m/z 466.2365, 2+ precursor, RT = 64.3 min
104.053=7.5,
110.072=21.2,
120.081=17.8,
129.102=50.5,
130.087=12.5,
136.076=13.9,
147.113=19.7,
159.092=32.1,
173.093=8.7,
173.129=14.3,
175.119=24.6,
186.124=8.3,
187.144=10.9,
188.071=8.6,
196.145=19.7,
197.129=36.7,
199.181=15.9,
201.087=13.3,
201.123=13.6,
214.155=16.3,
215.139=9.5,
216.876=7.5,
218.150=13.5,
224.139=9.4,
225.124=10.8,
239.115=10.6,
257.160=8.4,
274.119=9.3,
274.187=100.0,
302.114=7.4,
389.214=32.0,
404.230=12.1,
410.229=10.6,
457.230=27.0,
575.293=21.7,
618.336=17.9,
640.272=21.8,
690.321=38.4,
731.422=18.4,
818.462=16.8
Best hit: QLDWDVR, 0.99
Mods: none
Elemental formula: C41H62N12O13
Precursor mass error: +2.7 ppm
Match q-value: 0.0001
Organism: Mus musculus
Neutral mass: 930.458 Da
Annotation:
159.092 imm W
175.119 y1
214.155 a2
224.139 b2-H2O
225.124 b2-NH3
257.160 y2-NH3
274.119 internal-DW-CO
274.187 y2
302.114 internal-DW
389.214 y3
457.230 precursor-H2O 2+
575.293 y4
640.272 b5-H2O
690.321 y5

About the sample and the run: The biological material was derived from Mus musculus. Sample conditions: genotype: wild type; health: healthy. Protease for the digest: trypsin. Tandem mass spectra were obtained on Q Exactive HF-X by means of HCD fragmentation.